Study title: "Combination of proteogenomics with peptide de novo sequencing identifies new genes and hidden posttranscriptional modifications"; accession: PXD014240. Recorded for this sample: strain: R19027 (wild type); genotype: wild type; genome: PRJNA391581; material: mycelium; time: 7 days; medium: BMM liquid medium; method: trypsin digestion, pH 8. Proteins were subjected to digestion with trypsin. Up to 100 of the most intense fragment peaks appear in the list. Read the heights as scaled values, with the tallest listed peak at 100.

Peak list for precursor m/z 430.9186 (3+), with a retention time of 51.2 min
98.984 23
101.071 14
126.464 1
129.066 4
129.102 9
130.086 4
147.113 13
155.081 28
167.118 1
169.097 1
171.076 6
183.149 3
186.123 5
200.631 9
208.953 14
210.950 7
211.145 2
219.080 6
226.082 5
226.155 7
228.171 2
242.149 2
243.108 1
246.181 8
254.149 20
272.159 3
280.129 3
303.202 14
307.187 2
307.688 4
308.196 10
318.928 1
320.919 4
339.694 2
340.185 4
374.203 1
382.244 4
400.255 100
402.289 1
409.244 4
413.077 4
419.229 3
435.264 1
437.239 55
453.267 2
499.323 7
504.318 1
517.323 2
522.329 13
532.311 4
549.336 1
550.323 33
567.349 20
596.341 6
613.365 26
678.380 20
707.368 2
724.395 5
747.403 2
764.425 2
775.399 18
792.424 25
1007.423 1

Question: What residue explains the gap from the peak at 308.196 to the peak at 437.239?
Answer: Gap: 129.043 | Match: glutamate (E) | Residue mass: 129.043

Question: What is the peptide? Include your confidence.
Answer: PPLELQNVPGVK
Conf.: 0.99
Competing matches: none close

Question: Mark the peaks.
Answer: 101.07: immonium Q; 129.10: y1-H2O; 130.09: y1-NH3; 147.11: y1; 155.08: int PG; 167.12: a2; 183.15: int PL-CO; 200.63: y4^2; 211.15: int PL; 228.17: y2-H2O; 242.15: int LQ; 243.11: int QN; 246.18: y2; 254.15: int VPG; 303.20: y3; 307.19: y6^2; 308.20: b3; 340.19: int PLE; 382.24: y4-H2O; 400.26: y4; 409.24: a4; 419.23: b4-H2O; 437.24: b4; 453.27: int PLEL; 499.32: y5; 522.33: a5; 532.31: b5-H2O; 550.32: b5; 596.34: y6-NH3; 613.37: y6; 678.38: b6; 724.40: y7-NH3; 764.43: a7; 775.40: b7-NH3; 792.42: b7

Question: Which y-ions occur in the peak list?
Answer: y1, y2, y3, y4, y5 and y6.

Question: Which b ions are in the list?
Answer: b3, b4, b5, b6 and b7.

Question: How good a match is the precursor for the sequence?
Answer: Referenced to the computed m/z of 430.9187, the error is -0.3 ppm.

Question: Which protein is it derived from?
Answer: Arp2/3 complex 34 kDa subunit (SMACR_00432, A0A8S8ZUI1), residues 220 to 231.